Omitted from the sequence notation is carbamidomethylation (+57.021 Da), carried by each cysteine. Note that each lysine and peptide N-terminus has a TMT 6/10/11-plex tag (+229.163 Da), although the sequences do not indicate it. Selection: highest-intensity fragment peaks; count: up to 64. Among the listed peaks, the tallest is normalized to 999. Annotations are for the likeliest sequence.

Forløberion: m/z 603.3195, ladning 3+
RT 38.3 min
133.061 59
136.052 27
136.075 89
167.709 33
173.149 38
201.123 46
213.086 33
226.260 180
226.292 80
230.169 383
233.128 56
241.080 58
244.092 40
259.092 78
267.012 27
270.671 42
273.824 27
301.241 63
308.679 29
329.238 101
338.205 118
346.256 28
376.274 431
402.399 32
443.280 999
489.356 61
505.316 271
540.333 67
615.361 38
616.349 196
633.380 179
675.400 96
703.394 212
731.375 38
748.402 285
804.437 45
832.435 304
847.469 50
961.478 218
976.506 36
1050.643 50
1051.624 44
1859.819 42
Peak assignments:
ion	m/z
y1 +K	376.274
y2 +E	505.316
y3 +Q	633.380
y4 +D	748.402
y5 +V	847.469
y6 +E	976.506
b1 +V	329.238
b2 +N	443.280
b3 +P	540.333
b4 +Y	703.394
b5 +E	832.435
b6 +E	961.478
y3-H2O	615.361
y3-NH3	616.349
y3-NH3²⁺	308.679
y4-NH3	731.375
a1	301.241
a4	675.400
a5	804.437
EE-H2O internal	241.080
DQ internal	244.092
EE internal	259.092
immonium Y	136.075
whole tag	230.169
Proposed sequence: VNPYEEVDQEK
Conf.: almost certain
Modifications: only the fixed ones | Precursor error: -2.1 ppm | Explained intensity: 81% | Backbone bonds with an ion: 10 of 10 | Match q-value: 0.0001 | Observed mass: 1806.937 Da

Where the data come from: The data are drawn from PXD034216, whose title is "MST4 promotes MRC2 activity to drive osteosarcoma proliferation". Sampled organism(s): Homo sapiens. Sample details: strain: SaOS-2; material: osteosarcoma cells; tmt mix: MST4 overexpression and empty vector control, three replicates each. Enzyme: trypsin. Measured on Orbitrap Fusion (HCD).